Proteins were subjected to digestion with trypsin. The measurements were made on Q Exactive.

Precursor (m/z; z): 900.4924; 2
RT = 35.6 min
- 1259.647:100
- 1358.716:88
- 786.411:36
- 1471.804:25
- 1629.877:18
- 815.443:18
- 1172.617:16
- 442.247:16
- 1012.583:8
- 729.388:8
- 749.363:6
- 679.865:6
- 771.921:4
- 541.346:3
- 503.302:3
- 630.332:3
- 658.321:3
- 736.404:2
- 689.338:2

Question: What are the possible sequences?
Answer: AVSAIVSC[+57.0215]LLGPERAEK
ID confidence: almost certain, 99%

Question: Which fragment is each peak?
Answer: y4 (503.30); y6 (729.39); y7 (786.41); y9 (1012.58); y10 (1172.62); y11 (1259.65); y11++ (630.33); y12 (1358.72); y12++ (679.87); y13 (1471.80); y13++ (736.40); y14++ (771.92); y15 (1629.88); y15++ (815.44); b6 (541.35)

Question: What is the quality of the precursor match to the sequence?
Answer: The calculated m/z equals 900.4878; accordingly, the error equals +5.1 ppm.

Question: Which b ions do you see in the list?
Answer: b6.

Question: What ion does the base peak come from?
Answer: Ion: y11. m/z: 1259.647. Corresponds to the last 11 residues (SCLLGPERAEK), charge 1+.

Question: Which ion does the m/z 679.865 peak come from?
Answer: The signal at m/z 679.865 corresponds to y12++, namely the last 12 residues (VSCLLGPERAEK), charge 2+.